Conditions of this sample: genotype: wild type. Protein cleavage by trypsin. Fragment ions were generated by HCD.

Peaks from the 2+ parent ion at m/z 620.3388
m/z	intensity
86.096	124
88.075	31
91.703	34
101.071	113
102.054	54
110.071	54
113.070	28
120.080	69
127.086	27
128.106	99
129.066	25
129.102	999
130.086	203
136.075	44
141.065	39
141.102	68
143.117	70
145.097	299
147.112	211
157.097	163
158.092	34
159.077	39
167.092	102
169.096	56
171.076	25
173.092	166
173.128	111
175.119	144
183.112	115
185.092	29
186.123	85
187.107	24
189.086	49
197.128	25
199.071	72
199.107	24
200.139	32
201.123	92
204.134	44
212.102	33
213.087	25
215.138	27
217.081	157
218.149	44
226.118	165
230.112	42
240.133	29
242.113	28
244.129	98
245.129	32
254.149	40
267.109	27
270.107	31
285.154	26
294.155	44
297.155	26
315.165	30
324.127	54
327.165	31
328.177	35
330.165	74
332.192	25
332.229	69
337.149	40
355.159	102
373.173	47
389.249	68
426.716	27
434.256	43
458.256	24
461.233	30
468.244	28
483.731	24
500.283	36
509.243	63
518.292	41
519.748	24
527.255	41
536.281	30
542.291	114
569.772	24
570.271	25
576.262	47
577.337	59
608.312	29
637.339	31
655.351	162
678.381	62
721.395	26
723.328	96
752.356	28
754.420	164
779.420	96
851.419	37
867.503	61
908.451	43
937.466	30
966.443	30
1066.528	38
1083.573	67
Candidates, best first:
1) GVSEIVHEGK[Carbamidomethyl]K (moderate, 70%)
Measured neutral mass: 1238.663 Da
What each peak is:
- 147.11: y1
- 332.23: y2
- 389.25: y3
- 518.29: y4
- 655.35: y5
- 328.18: y5 2+
- 754.42: y6
- 867.50: y7
- 434.26: y7 2+
- 1083.57: y9
- 542.29: y9 2+
- 157.10: b2
- 244.13: b3
- 373.17: b4
- 851.42: b8
- 908.45: b9
- 130.09: y1-NH3
- 500.28: y4-H2O
- 637.34: y5-H2O
- 226.12: b3-H2O
- 355.16: b4-H2O
- 468.24: b5-H2O
- 129.10: a2
- 169.10: int. VS-H2O
- 187.11: int. VS
- 189.09: int. SE-CO
- 199.07: int. SE-H2O
- 217.08: int. SE
- 267.11: int. HE
- 324.13: int. HEG
- 330.17: int. SEI
- 509.24: int. HEGK[Carbamidomethyl]
- 86.10: imm L/I
- 102.05: imm E
- 110.07: imm H